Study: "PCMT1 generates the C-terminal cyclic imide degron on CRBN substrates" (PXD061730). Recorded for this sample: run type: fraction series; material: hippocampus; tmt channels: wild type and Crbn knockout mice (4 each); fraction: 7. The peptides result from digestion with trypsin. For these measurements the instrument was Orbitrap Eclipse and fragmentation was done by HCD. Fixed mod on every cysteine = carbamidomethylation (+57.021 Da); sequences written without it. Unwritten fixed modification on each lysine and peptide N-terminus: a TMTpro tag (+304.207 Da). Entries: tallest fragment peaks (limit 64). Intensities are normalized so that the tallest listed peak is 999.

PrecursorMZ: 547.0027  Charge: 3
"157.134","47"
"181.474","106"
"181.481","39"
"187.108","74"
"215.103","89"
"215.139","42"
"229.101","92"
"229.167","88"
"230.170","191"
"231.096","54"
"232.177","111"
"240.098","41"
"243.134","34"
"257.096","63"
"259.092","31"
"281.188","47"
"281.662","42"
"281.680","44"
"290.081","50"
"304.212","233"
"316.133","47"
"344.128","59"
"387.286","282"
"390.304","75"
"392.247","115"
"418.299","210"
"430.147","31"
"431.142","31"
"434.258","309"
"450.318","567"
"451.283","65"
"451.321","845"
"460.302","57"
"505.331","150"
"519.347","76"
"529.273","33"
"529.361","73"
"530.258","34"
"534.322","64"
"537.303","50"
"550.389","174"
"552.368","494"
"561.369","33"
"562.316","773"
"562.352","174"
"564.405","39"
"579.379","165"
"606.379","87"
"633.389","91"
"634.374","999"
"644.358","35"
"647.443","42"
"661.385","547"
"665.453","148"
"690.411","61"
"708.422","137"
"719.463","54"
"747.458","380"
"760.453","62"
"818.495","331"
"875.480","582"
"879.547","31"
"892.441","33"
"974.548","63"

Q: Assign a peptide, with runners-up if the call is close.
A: EQVVDVLTK
How sure: high, 99%
Other possibilities: none in contention

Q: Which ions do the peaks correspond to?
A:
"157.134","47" [none]
"181.474","106" [none]
"181.481","39" [none]
"187.108","74" [none]
"215.103","89" [none]
"215.139","42" [none]
"229.101","92" [none]
"229.167","88" [none]
"230.170","191" [none]
"231.096","54" [none]
"232.177","111" [none]
"240.098","41" [none]
"243.134","34" [none]
"257.096","63" [none]
"259.092","31" [none]
"281.188","47" [none]
"281.662","42" [none]
"281.680","44" [none]
"290.081","50" [none]
"304.212","233" [none]
"316.133","47" [none]
"344.128","59" [none]
"387.286","282" [none]
"390.304","75" [none]
"392.247","115" [none]
"418.299","210" [none]
"430.147","31" [none]
"431.142","31" [none]
"434.258","309" [b1]
"450.318","567" [none]
"451.283","65" [none]
"451.321","845" [y1]
"460.302","57" [none]
"505.331","150" [none]
"519.347","76" [none]
"529.273","33" [none]
"529.361","73" [none]
"530.258","34" [none]
"534.322","64" [a2]
"537.303","50" [none]
"550.389","174" [none]
"552.368","494" [y2]
"561.369","33" [none]
"562.316","773" [b2]
"562.352","174" [none]
"564.405","39" [none]
"579.379","165" [none]
"606.379","87" [none]
"633.389","91" [a3]
"634.374","999" [none]
"644.358","35" [b3-17]
"647.443","42" [y3-18]
"661.385","547" [b3]
"665.453","148" [y3]
"690.411","61" [none]
"708.422","137" [none]
"719.463","54" [none]
"747.458","380" [none]
"760.453","62" [b4]
"818.495","331" [none]
"875.480","582" [b5]
"879.547","31" [y5]
"892.441","33" [none]
"974.548","63" [b6]

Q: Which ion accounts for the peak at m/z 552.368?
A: The ion at m/z 552.368 is y2, corresponding to the last 2 residues (TK), charge 1+.